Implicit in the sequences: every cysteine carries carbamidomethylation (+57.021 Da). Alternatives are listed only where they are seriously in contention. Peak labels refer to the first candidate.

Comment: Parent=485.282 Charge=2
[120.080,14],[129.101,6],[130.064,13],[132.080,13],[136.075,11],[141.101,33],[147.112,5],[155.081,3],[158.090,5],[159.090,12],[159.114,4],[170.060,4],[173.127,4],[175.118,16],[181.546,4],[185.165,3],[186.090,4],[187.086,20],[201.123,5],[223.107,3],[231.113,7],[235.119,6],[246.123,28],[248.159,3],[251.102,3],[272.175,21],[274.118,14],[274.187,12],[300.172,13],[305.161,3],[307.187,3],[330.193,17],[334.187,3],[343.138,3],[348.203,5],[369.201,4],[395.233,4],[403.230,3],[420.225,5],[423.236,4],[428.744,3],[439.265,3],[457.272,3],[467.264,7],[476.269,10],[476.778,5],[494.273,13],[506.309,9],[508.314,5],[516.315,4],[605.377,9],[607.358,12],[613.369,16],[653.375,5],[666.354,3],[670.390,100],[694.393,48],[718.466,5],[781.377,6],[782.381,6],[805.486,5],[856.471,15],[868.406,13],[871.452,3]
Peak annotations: 175.118 y1, 274.187 y2, 403.230 y3, 516.315 y4, 613.369 y5, 307.187 y5 2+, 670.390 y6, 856.471 y7, 428.744 y7 2+, 300.172 b2, 158.090 y1-NH3, 420.225 y7-NH3 2+, 272.175 a2, 476.269 p-H2O 2+, 159.090 Imm-W
Top candidate: LWGPLEVR (0.99)
Chemical formula: C46H72N12O11
Matched intensity: 36%
Bonds covered: 7 of 7
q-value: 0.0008
Source protein: Sulfhydryl oxidase 1 (QSOX1, O00391)
Organism: Homo sapiens
Neutral mass: 968.549 Da

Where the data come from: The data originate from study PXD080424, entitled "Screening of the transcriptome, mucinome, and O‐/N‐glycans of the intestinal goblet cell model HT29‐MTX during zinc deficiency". Taxonomy: Homo sapiens. The peptides result from digestion with trypsin. Instrument used: Orbitrap Eclipse. Fragmentation used: HCD.